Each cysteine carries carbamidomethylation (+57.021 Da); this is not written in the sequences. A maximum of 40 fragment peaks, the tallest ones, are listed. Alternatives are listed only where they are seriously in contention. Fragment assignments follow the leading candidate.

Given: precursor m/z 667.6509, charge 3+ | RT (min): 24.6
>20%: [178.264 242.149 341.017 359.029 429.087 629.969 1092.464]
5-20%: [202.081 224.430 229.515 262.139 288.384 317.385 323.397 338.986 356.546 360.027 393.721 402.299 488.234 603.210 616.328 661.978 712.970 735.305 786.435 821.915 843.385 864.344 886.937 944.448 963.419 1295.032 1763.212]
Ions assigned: 262.139 -> y2, 488.234 -> y4, 616.328 -> y5, 786.435 -> y7, 393.721 -> y7^2+, 821.915 -> y14^2+, 843.385 -> b7, 202.081 -> a2, 661.978 -> precursor-NH3^3+
Peptide: NDEDQKIEQDGIKPEDK, 0.90
PTMs: none
Calculated mass: 1999.9334 Da
Error: -1.3 ppm
Share of listed intensity explained: 24%
Backbone bonds with an ion: 6 of 16

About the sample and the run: Conditions of this sample: organism: Papio (baboon). The digesting enzyme was trypsin. Fragmentation by HCD; spectra measured on Orbitrap Fusion Lumos.